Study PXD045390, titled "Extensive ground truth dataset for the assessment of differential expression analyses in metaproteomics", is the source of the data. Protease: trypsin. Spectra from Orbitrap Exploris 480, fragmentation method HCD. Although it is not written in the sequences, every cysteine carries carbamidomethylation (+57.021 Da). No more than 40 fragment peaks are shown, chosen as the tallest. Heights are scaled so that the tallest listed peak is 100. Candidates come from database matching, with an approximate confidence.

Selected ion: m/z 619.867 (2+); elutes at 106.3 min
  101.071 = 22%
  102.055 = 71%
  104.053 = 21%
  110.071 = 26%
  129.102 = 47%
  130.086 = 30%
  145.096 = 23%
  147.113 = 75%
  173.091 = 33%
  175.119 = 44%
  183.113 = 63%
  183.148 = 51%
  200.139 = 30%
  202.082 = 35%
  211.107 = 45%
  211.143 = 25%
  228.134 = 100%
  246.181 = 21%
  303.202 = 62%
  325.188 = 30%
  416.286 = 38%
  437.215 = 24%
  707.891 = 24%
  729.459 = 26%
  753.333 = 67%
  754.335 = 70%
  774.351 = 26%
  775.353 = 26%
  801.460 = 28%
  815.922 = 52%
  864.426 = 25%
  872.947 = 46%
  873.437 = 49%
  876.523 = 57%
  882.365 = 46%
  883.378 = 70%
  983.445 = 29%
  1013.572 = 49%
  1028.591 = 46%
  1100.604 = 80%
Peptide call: PLNLYHIQLK
Assignment confidence: 60%
Not ruled out: none
Fragment annotation:
  101.071 = 22% = imm Q
  102.055 = 71% = unassigned
  104.053 = 21% = unassigned
  110.071 = 26% = imm H
  129.102 = 47% = y_1-H2O
  130.086 = 30% = y_1-NH3
  145.096 = 23% = unassigned
  147.113 = 75% = y_1
  173.091 = 33% = unassigned
  175.119 = 44% = unassigned
  183.113 = 63% = unassigned
  183.148 = 51% = a_2
  200.139 = 30% = unassigned
  202.082 = 35% = unassigned
  211.107 = 45% = unassigned
  211.143 = 25% = b_2
  228.134 = 100% = unassigned
  246.181 = 21% = unassigned
  303.202 = 62% = unassigned
  325.188 = 30% = b_3
  416.286 = 38% = unassigned
  437.215 = 24% = unassigned
  707.891 = 24% = unassigned
  729.459 = 26% = unassigned
  753.333 = 67% = unassigned
  754.335 = 70% = unassigned
  774.351 = 26% = unassigned
  775.353 = 26% = unassigned
  801.460 = 28% = y_6
  815.922 = 52% = unassigned
  864.426 = 25% = unassigned
  872.947 = 46% = unassigned
  873.437 = 49% = unassigned
  876.523 = 57% = unassigned
  882.365 = 46% = unassigned
  883.378 = 70% = unassigned
  983.445 = 29% = unassigned
  1013.572 = 49% = unassigned
  1028.591 = 46% = y_8
  1100.604 = 80% = unassigned